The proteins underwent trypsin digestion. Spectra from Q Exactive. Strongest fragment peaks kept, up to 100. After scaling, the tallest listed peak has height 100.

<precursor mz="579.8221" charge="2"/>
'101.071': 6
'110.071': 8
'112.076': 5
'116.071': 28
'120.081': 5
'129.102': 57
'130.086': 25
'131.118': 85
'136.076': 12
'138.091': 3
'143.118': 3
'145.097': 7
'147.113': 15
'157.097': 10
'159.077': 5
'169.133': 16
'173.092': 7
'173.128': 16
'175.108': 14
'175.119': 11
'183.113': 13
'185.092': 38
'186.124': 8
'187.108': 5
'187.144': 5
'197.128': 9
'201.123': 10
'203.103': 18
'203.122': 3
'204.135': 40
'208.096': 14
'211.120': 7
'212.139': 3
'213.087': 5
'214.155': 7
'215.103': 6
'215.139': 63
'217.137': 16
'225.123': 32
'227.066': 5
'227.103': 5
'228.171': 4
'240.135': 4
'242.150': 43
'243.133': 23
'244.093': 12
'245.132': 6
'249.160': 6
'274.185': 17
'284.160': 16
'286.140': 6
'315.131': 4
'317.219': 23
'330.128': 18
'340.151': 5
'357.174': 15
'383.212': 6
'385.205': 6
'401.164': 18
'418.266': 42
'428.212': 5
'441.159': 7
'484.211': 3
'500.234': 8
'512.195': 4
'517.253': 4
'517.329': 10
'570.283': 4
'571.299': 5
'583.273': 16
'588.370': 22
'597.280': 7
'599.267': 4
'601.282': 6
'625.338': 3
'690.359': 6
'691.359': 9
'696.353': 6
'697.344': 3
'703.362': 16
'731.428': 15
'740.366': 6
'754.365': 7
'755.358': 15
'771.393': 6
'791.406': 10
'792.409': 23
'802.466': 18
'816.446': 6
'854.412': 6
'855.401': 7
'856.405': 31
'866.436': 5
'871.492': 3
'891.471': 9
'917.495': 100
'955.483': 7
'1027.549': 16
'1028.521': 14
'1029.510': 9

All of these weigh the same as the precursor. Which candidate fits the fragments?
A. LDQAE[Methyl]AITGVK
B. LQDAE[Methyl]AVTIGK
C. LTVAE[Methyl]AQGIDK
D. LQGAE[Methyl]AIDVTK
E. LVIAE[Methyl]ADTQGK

B; LQDAE[Methyl]AVTIGK. Matched b and y ions by option: 7 for A, 12 for B, 2 for C, 3 for D and 2 for E.

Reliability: 90%
Matched peaks:
917.495,y_9
129.102,y_1-H2O
242.150,b_2
418.266,y_4
204.135,y_2
225.123,b_2-NH3
130.086,y_1-NH3
317.219,y_3
588.370,y_6
330.128,int. DAE[Methyl]
401.164,int. DAE[Methyl]A
802.466,y_8
1027.549,y_10-H2O
147.113,y_1
731.428,y_7
357.174,b_3
1028.521,y_10-NH3
517.329,y_5
186.124,y_2-H2O
214.155,a_2
385.205,int. AE[Methyl]AV
286.140,int. AE[Methyl]A
101.071,Q immonium
187.108,y_2-NH3
340.151,b_3-NH3
428.212,b_4
315.131,int. QDA